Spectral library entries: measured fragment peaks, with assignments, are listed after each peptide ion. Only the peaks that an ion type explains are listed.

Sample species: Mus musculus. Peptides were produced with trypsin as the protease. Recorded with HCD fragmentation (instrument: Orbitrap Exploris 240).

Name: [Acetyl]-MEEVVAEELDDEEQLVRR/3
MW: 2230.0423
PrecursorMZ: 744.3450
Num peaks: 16
146.0612 83 a1
174.0556 100 b1
175.1162 92 y1
303.0962 86 b2
330.1241 38 int. AEE
432.1362 83 b3
465.2542 80 y7²⁺
522.7664 84 y8²⁺
636.8218 36 y10²⁺
701.3394 30 y11²⁺
701.8439 36 y11²⁺ iso1
801.3796 84 y13²⁺
850.9082 58 y14²⁺
851.4138 84 y14²⁺ iso1
900.4460 38 y15²⁺
1142.5236 46 y9-NH3
How sure: high

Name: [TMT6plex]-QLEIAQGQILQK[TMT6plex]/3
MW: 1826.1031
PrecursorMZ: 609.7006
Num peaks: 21
186.0848 14 int. QG
200.0999 11 int. AQ
230.1665 36 intact tag
257.1205 6 int. AQG
358.2227 9 b1
376.2698 64 y1
471.3048 10 b2
487.2996 19 y2-NH3
504.3265 49 y2
572.3514 8 a3
600.3453 100 b3
617.4088 78 y3
685.4333 6 a4
713.4273 88 b4
730.4910 20 y4
784.4628 54 b5
912.5208 10 b6
915.5723 5 y6
969.5416 13 b7
1069.6022 7 a8
1097.5934 15 b8
How sure: high

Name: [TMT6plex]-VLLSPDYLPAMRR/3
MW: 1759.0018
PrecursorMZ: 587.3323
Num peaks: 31
112.0854 8 immonium R-NH3
136.0737 97 immonium Y
169.0945 6 int. PA
175.1163 48 y1
213.0836 31 int. PD
230.1664 29 intact tag
300.1145 7 int. SPD
301.2385 13 a1
307.1607 11 y5-NH3²⁺
315.6740 43 y5²⁺
329.2334 30 b1
372.2152 12 y6²⁺
376.1438 6 int. PDY
442.3156 55 b2
453.7454 22 y7²⁺
456.2313 19 int. PAMR
516.2627 9 y4-NH3
527.4030 7 a3
533.2897 8 y4
555.3977 57 b3
559.7824 7 y9²⁺
613.3138 57 y5-NH3
624.4194 15 b4-H2O
630.3400 66 y5
642.4280 70 b4
854.5034 100 b6
889.4570 7 y7-NH3
906.4842 7 y7
989.5718 10 a7
1017.5638 13 b7
1101.5321 7 y9-NH3
How sure: high

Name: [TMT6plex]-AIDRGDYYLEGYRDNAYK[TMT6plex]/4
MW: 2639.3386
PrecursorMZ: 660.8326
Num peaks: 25
136.0738 100 immonium Y
230.1666 65 intact tag
301.2027 16 b1
376.2698 37 y1
429.2311 83 b6²⁺
510.7625 11 b7²⁺
529.3102 25 b3
539.3316 44 y2
592.2917 19 b8²⁺
608.3109 37 y8²⁺
610.3693 12 y3
672.8292 23 y9²⁺
704.6730 16 y15³⁺
713.3512 32 b10²⁺
724.4079 19 y4
729.3703 40 y10²⁺
741.8621 39 b11²⁺
810.9016 14 y11²⁺
811.4020 22 y11²⁺ iso1
823.3935 19 b12²⁺
839.4332 19 y5
840.4294 43 b6-NH3
892.4325 38 y12²⁺
950.4407 18 b14-NH3²⁺
1166.5446 13 b8-NH3
How sure: high